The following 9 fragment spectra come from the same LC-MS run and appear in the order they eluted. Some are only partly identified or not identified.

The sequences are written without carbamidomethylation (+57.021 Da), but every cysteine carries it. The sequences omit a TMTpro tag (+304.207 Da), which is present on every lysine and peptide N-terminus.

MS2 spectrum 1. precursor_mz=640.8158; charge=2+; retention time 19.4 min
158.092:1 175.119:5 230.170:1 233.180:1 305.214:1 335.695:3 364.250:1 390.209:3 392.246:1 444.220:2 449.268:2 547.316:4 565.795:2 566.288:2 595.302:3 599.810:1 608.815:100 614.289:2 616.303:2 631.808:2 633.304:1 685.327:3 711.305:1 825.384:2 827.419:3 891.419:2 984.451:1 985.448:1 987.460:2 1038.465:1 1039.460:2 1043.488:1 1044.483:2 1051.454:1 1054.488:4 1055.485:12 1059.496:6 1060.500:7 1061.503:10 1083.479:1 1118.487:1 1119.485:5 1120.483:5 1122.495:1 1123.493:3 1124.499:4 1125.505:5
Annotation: y1 +R = 175.119, y3 +QS = 390.209, y5 +PE = 616.303, y6 +S[-18.0106] = 685.327, b1 +S = 392.246, b2 +G = 449.268, b6 = 891.419, y1-NH3 = 158.092, y8-CH4SO = 825.384, b6-CH4SO = 827.419, a1 = 364.250, precursor-CH4SO²⁺ = 608.815, precursor-H2O²⁺ = 631.808, cleaved tag = 305.214
Candidates, best first:
  SGM[+15.9949]S[-18.0106]PEQSR (about even)

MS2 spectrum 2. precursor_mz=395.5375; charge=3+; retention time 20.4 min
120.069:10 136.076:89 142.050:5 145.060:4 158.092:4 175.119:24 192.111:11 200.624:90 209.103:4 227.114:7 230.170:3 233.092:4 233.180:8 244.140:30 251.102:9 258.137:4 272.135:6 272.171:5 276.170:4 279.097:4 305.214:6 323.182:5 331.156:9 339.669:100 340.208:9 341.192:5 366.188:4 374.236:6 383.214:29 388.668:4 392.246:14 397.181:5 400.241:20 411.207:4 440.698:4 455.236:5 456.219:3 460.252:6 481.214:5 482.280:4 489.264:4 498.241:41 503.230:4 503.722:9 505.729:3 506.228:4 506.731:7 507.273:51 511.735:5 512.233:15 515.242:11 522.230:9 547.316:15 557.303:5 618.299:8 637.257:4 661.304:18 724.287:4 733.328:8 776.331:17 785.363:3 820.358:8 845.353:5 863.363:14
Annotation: y1 +R = 175.119, y2 +S[-18.0106] = 244.140, y3 +R = 400.241, y3²⁺ = 200.624, y4²⁺ +D = 258.137, y5²⁺ +Y = 339.669, y6²⁺ +D = 397.181, b1 +S = 392.246, b2 +D = 507.273, b4 +YD = 785.363, y1-NH3 = 158.092, y2-NH3 = 227.114, y3-NH3 = 383.214, y3-NH3²⁺ = 192.111, y4-NH3 = 498.241, y5-NH3 = 661.304, y5-NH3²⁺ = 331.156, y6-NH3 = 776.331, y6-NH3²⁺ = 388.668, b2-H2O = 489.264, int DY-CO = 251.102, int DR = 272.135, int DY = 279.097, imm Y = 136.076, cleaved tag = 305.214
Candidates, best first:
  SDYDRS[-18.0106]R (highly likely)
Elemental formula: C43[13C]7H78N14[15N]2O17
Error: +0.0 ppm
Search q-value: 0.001
Order not shown by the fragments: none

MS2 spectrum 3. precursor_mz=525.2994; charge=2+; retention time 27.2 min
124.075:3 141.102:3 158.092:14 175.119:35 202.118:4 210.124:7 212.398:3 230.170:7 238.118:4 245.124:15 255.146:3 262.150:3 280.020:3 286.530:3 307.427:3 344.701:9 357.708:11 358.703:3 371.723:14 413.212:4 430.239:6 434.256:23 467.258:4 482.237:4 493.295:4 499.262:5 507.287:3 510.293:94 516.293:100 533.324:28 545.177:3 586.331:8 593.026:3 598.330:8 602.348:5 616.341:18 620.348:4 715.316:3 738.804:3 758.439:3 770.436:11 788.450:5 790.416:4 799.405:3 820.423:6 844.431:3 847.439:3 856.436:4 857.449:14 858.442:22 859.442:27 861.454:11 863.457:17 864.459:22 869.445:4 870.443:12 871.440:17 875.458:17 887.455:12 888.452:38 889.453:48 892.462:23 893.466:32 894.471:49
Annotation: y1 +R = 175.119, y2 +S = 262.150, y4 +S[-18.0106]V = 430.239, y6 +VS = 616.341, b1 +E = 434.256, b2 +V = 533.324, b5 +SS[-18.0106]V = 788.450, y1-NH3 = 158.092, y2-NH3 = 245.124, y4-NH3 = 413.212, y5-H2O = 499.262, y6-H2O = 598.330, b3-H2O = 602.348, b5-H2O = 770.436, precursor-H2O²⁺ = 516.293
Candidates, best first:
  EVSS[-18.0106]VSR (highly likely)
Elemental formula: C38[13C]7H77N11[15N]2O15
Error: +0.5 ppm
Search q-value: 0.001
Order not shown by the fragments: S4-V5

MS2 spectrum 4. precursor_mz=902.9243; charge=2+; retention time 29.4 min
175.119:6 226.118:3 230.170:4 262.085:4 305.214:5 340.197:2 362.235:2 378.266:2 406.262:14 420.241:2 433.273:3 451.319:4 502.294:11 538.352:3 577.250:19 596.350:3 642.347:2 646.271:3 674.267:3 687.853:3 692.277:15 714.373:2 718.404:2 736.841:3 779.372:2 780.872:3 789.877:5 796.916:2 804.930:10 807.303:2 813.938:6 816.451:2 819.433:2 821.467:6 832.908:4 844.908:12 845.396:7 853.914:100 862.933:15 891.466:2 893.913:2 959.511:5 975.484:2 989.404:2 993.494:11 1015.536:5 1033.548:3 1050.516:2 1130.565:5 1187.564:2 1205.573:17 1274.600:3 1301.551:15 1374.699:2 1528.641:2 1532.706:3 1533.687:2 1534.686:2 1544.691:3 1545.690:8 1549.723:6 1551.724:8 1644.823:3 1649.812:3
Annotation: y1 +R = 175.119, y9 = 819.433, b1 +Q = 433.273, y13-H3PO4 = 1187.564, y14-H3PO4 = 1274.600, b2-H2O = 502.294, b4-H2O = 714.373, b7-H3PO4 = 975.484, b12-H3PO4 = 1374.699, precursor-H2O²⁺ = 893.913, cleaved tag = 305.214
Candidates, best first:
  QSPN[+0.9840]S[+79.9663]SSAAASVASR (about even)

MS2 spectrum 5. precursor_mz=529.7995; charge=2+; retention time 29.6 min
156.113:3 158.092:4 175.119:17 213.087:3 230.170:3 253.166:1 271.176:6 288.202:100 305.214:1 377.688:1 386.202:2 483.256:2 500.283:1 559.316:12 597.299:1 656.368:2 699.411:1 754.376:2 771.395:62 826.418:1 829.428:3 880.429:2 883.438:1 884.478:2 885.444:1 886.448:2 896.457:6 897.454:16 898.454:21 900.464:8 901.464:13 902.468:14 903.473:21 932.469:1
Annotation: y1 +R = 175.119, y2 +L = 288.202, y4 +PD = 500.283, b3 +AS[-18.0106]N = 559.316, b4 +P = 656.368, b5 +D = 771.395, b6 +L = 884.478, y1-NH3 = 158.092, y2-NH3 = 271.176, y3-NH3 = 386.202, y4-NH3 = 483.256, y5-NH3 = 597.299, int PD = 213.087, cleaved tag = 305.214
Candidates, best first:
  AS[-18.0106]NPDLR (highly likely)
Elemental formula: C39[13C]7H76N12[15N]2O14
Error: +0.3 ppm
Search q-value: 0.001
Order not shown by the fragments: A1-N3

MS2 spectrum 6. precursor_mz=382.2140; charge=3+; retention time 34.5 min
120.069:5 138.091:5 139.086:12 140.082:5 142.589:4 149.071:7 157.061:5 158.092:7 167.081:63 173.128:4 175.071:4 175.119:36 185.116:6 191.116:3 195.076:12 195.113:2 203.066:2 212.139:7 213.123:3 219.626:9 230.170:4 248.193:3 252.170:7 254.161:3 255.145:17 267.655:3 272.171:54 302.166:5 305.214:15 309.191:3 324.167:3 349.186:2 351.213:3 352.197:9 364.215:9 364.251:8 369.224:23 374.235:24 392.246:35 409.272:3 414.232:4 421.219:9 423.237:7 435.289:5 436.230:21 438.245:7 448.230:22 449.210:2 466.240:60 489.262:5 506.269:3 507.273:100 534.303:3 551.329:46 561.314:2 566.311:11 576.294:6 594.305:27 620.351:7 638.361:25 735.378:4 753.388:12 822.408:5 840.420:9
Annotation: y1 +R = 175.119, y2 +P = 272.171, y3 +P = 369.224, y3²⁺ = 185.116, y4 +S[-18.0106] = 438.245, y4²⁺ = 219.626, y5 +L = 551.329, y6 +S = 638.361, y7 +D = 753.388, b1 +S = 392.246, b2 +D = 507.273, b3 +S = 594.305, y1-NH3 = 158.092, y2-H2O = 254.161, y2-NH3 = 255.145, y3-H2O = 351.213, y3-NH3 = 352.197, y4-NH3 = 421.219, y5-NH3 = 534.303, y5-NH3²⁺ = 267.655, y6-H2O = 620.351, y7-H2O = 735.378, b2-H2O = 489.262, b3-H2O = 576.294, a1 = 364.251, a3 = 566.311, int S[-18.0106]P-CO = 139.086, int S[-18.0106]P-H2O = 149.071, int S[-18.0106]P = 167.081, int DS-CO = 175.071, int PP = 195.113, int DS = 203.066, cleaved tag = 305.214
Candidates, best first:
  SDSLS[-18.0106]PPR (highly likely)
Elemental formula: C43[13C]7H82N12[15N]2O16
Error: -0.6 ppm
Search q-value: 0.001
Order not shown by the fragments: none

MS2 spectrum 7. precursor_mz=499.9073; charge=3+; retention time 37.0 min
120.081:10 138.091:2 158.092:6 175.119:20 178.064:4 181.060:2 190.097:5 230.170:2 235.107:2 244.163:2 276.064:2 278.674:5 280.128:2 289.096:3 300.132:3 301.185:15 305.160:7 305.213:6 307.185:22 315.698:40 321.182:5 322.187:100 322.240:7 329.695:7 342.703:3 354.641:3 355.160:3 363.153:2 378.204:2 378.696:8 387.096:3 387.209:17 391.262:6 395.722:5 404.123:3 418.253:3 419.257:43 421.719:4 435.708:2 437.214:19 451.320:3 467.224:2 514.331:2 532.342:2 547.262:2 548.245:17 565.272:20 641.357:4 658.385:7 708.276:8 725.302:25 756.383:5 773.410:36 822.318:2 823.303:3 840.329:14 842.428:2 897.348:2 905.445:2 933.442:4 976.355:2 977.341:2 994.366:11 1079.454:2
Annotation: y1 +R = 175.119, y2 +F = 322.187, y3 +D = 437.214, y4 +Q = 565.272, y5 +C = 725.302, y5²⁺ = 363.153, y6 +D = 840.329, y7 +G = 897.348, y9 +LS[-18.0106] = 1079.454, b1 +N = 419.257, b2 +L = 532.342, b4 +S[-18.0106]G = 658.385, b5 +D = 773.410, b6 +C = 933.442, y1-NH3 = 158.092, y2-NH3 = 305.160, y4-H2O = 547.262, y4-NH3 = 548.245, y5-NH3 = 708.276, y5-NH3²⁺ = 354.641, y6-H2O = 822.318, y6-NH3 = 823.303, b2-H2O = 514.331, b4-NH3 = 641.357, b5-NH3 = 756.383, a1 = 391.262, a6 = 905.445, int DC = 276.064, int CQ = 289.096, int LS[-18.0106]GD = 355.160, int DCQ = 404.123, imm F = 120.081, cleaved tag = 305.213
Candidates, best first:
  NLS[-18.0106]GDCQDFR (highly likely)
Elemental formula: C56[13C]7H97N17[15N]2O21S
Error: -0.1 ppm
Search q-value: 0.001
Order not shown by the fragments: none

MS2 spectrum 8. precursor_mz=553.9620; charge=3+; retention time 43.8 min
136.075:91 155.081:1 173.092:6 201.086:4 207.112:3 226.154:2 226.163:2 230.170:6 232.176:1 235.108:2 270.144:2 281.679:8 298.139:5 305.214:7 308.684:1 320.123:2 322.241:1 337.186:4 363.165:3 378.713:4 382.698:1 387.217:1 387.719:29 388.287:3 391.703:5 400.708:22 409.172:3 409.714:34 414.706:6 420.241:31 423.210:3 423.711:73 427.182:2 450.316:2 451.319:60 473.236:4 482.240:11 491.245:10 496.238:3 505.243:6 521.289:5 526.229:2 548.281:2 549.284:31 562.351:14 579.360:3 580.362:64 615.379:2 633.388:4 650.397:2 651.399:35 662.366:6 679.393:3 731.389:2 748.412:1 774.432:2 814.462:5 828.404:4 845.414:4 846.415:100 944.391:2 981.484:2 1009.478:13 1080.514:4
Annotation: y1 +K = 451.319, y1²⁺ = 226.163, y2 +E = 580.362, y3 +A = 651.399, y4 +Y = 814.462, b1 +D = 420.241, b2 +E = 549.284, b3 +L = 662.366, b4 +S[-18.0106] = 731.389, b5 +D = 846.415, b6 +Y = 1009.478, b7 +A = 1080.514, y2-H2O = 562.351, y2-H2O²⁺ = 281.679, y3-H2O = 633.388, y6-NH3 = 981.484, y6-NH3²⁺ = 491.245, b5-H2O = 828.404, a2 = 521.289, precursor-NH3³⁺ = 548.281, int AE-CO = 173.092, int AE = 201.086, int YA-CO = 207.112, int YA = 235.108, int LS[-18.0106]D = 298.139, int ELS[-18.0106]D = 427.182, imm Y = 136.075, cleaved tag = 305.214
Candidates, best first:
  DELS[-18.0106]DYAEK (highly likely)
Elemental formula: C61[13C]14H116N12[15N]4O25
Error: -0.4 ppm
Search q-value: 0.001
Order not shown by the fragments: none

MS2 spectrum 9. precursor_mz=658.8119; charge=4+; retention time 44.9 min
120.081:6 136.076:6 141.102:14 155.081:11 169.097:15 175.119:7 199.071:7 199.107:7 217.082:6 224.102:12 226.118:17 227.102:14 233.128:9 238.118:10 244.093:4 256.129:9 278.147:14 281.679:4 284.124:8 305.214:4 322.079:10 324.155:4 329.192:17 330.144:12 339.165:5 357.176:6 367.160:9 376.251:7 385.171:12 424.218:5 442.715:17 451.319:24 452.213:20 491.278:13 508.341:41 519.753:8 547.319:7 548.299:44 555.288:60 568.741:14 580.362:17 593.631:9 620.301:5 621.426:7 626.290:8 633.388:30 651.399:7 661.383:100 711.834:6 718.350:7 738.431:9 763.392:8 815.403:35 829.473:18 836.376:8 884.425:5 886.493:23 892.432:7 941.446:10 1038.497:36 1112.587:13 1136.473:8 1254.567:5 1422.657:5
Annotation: y1 +R = 175.119, y3 +GP = 329.192, y5 +PE = 555.288, y5²⁺ = 278.147, y6 +Y = 718.350, y7 +P = 815.403, y10 +PGS[+79.9663] = 1136.473, y10²⁺ = 568.741, b1 +A = 376.251, b2 +N[+0.9840] = 491.278, b3 +G = 548.299, b4 +L = 661.383, b6 +PA = 829.473, b7 +G = 886.493, b9 +PE = 1112.587, y8-H3PO4 = 884.425, y8-H3PO4²⁺ = 442.715, y9-H3PO4 = 941.446, y10-H3PO4 = 1038.497, y10-H3PO4²⁺ = 519.753, y12-H3PO4 = 1254.567, y14-H3PO4 = 1422.657, y14-H3PO4²⁺ = 711.834, a4 = 633.388, int PA-CO = 141.102, int GP = 155.081, int PA = 169.097, int SE-H2O = 199.071, int PE-CO = 199.107, int SE = 217.082, int PAG = 226.118, int PE = 227.102, int PAS-H2O = 238.118, int PAS = 256.129, int GPE = 284.124, int PGS[+79.9663] = 322.079, int PEP = 324.155, int EPAS = 385.171, int PAGPE = 452.213, imm Y = 136.076, cleaved tag = 305.214
Candidates, best first:
  AN[+0.9840]GLPAGPEPASEPGS[+79.9663]PYPEGPR (highly likely)
Elemental formula: C106[13C]7H172N27[15N]2O41P
Error: +0.2 ppm
Order not shown by the fragments: P5-A6, P8-E9, P10-E13, P14-S16, P19-E20, G21-P22

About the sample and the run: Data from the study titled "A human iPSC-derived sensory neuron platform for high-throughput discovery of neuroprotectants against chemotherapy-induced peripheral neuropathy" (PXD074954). The sample was prepared from Homo sapiens. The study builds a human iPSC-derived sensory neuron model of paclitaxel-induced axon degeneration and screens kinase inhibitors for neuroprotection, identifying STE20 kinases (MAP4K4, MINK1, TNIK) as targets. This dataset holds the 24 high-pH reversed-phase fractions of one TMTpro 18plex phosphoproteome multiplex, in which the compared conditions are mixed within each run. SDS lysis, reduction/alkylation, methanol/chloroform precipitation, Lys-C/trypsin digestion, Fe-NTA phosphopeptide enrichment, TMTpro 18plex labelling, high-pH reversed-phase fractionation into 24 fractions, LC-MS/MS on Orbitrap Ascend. Recorded for this sample: run type: fraction series; extract: Fe-NTA phosphopeptide enrichment; fraction: 7. The enzyme used for digestion was trypsin. Tandem mass spectra were obtained on Orbitrap Ascend by means of HCD fragmentation.